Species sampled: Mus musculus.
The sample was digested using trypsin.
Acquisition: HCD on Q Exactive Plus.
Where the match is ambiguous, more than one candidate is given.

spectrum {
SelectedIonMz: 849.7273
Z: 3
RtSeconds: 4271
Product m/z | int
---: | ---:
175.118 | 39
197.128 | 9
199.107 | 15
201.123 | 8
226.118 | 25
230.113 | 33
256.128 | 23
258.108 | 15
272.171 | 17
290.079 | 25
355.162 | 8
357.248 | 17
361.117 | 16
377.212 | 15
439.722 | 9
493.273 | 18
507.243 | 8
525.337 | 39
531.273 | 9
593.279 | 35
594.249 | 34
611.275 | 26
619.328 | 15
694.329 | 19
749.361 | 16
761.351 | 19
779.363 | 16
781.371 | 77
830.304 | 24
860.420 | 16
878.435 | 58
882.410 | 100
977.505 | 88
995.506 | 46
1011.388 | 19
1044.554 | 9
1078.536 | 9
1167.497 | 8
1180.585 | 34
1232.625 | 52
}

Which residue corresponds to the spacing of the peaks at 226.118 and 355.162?
That is a gap of 129.044, so it matches glutamate (E) (residue mass 129.043).

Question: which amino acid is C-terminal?
R, that is, arginine.

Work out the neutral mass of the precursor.
2546.160 Da, where the mass equals 3 times (m/z − 1.00728).

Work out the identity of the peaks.
175.12,y1 +R
377.21,y3 +TT
593.28,y5 +SE
694.33,y6 +T
781.37,y7 +S
882.41,y8 +T
995.51,y9 +L
1180.59,y11 +GQ
226.12,b2 +QP
355.16,b3 +E
611.28,b5 +QQ
779.36,b7 +PA
878.44,b8 +V
1167.50,b10 +C[Carbamidomethyl]E
977.51,y9-H2O
594.25,b5-NH3
761.35,b7-H2O
860.42,b8-H2O
230.11,internal-EQ-CO
258.11,internal-EQ
290.08,internal-C[Carbamidomethyl]E
361.12,internal-C[Carbamidomethyl]EA

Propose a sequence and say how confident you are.
QPEQQPAVC[Carbamidomethyl]EAEGQLTSTSETTR - very high, 99%

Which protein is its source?
STE20-like serine/threonine-protein kinase (Slk, O54988), residues 606 to 628.

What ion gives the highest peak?
The peak at m/z 882.410 comes from y8, that is, the last 8 residues (TSTSETTR), charge 1+.

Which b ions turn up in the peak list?
b2, b3, b5, b7, b8 and b10.